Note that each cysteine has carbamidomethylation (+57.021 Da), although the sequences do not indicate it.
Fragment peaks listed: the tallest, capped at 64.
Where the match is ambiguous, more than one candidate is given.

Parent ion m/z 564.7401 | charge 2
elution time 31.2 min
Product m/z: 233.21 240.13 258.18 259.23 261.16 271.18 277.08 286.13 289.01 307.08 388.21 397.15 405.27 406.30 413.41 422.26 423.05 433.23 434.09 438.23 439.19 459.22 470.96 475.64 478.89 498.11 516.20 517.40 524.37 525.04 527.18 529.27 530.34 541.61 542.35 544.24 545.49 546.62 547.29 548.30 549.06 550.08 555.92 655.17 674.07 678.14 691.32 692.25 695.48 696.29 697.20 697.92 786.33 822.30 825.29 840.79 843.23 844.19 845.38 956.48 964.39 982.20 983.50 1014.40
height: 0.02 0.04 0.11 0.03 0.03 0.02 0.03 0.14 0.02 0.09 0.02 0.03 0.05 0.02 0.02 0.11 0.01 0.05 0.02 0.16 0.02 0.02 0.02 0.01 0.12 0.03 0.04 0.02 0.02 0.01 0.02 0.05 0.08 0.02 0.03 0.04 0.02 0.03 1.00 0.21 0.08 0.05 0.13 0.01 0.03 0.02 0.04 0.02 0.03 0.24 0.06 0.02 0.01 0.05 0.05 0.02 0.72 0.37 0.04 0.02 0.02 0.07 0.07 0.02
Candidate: N(deam)GIFEEMCK (confidence 98%)
Mods: deamidation on N1 | Molecular formula: C47H73N11O17S2 | Calculated monoisotopic mass: 1127.4627 Da | Precursor mass error: +2.6 ppm | Matched intensity: 52% | Measured neutral mass: 1127.466 Da
Annotated peaks: a3 (258.18), b3 (286.13), y2 (307.08), y6 2+ (422.26), b4 (433.23), b4 M+1 (434.09), y3 (438.23), y3 M+1 (439.19), y7 2+ (478.89), b5-H2O (544.24), precursor-H2O 2+ (555.92), b6 (691.32), b6 M+1 (692.25), y5 (696.29), y5 M+1 (697.20), b7 (822.30), y6-H2O (825.29), y6 (843.23), y6 M+1 (844.19), b8-H2O (964.39), b8 (982.20)

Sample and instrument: The sample material stems from Eubacterium limosum. Recorded for this sample: strain: ATCC 8486; genome: CP019962.1; material: cells; treatment: gamma-butyrobetaine as growth substrate; dose: 50 mM; medium: defined anaerobic low salt medium. The proteins were cleaved with trypsin. Which instrument? Orbitrap Fusion. MS2 resolution: low (0.5 m/z tolerance).